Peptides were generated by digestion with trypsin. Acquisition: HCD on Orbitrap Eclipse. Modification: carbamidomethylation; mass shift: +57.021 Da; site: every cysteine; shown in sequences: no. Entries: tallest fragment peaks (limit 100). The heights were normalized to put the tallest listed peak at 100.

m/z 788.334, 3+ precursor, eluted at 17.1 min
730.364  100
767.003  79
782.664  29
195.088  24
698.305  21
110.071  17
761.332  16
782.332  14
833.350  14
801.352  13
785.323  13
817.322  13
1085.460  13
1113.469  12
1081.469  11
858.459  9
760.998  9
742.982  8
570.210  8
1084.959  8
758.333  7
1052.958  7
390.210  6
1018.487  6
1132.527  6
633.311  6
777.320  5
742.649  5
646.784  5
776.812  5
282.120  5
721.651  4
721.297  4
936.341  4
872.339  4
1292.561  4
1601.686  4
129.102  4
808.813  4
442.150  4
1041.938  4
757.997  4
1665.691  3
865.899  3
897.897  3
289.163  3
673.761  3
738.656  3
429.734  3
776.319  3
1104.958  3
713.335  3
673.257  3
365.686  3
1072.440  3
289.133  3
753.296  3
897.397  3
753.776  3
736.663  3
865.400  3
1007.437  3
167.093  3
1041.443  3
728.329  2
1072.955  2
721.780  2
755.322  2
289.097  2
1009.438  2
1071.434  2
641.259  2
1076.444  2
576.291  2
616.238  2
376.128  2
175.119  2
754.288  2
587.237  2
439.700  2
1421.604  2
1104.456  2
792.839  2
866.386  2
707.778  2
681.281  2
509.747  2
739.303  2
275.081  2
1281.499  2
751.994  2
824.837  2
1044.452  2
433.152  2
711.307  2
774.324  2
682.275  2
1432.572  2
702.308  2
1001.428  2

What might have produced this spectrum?
  HGSCQKPM[Oxidation]ECNCKPGWTGGR (firm)

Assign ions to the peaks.
175.119 (y1) | 289.163 (y3) | 390.210 (y4) | 576.291 (y5) | 633.311 (y6) | 730.364 (y7) | 365.686 (y7^2) | 858.459 (y8) | 429.734 (y8^2) | 1018.487 (y9) | 509.747 (y9^2) | 1132.527 (y10) | 1292.561 (y11) | 646.784 (y11^2) | 1421.604 (y12) | 711.307 (y12^2) | 1665.691 (y14) | 833.350 (y14^2) | 897.397 (y15^2) | 1041.443 (y17^2) | 1084.959 (y18^2) | 1113.469 (y19^2) | 742.649 (y19^3) | 195.088 (b2) | 282.120 (b3) | 442.150 (b4) | 570.210 (b5) | 698.305 (b6) | 1071.434 (b9) | 616.238 (b10^2) | 673.257 (b11^2) | 817.322 (b13^2) | 713.335 (y7-NH3) | 702.308 (y12-H2O^2) | 1601.686 (y14-CH4SO) | 801.352 (y14-CH4SO^2) | 824.837 (y14-NH3^2) | 865.400 (y15-CH4SO^2) | 1009.438 (y17-CH4SO^2) | 1052.958 (y18-CH4SO^2) | 1076.444 (y18-NH3^2) | 1081.469 (y19-CH4SO^2) | 1104.456 (y19-H2O^2) | 1104.958 (y19-NH3^2) | 681.281 (b6-NH3) | 1007.437 (b9-CH4SO) | 808.813 (b13-NH3^2) | 167.093 (a2) | 767.003 (p-CH4SO^3) | 782.332 (p-H2O^3) | 782.664 (p-NH3^3) | 275.081 (int(CN)) | 289.097 (int(CQ)) | 289.133 (int(CK)) | 376.128 (int(SCQ)) | 433.152 (int(GSCQ)) | 110.071 (imm(H)) | 673.761 (b11^2 13C) | 742.982 (y19^3 13C) | 865.899 (y15-CH4SO^2 13C) | 897.897 (y15^2 13C) | 1041.938 (y17^2 13C) | 1072.440 (b9 13C) | 1085.460 (y18^2 13C)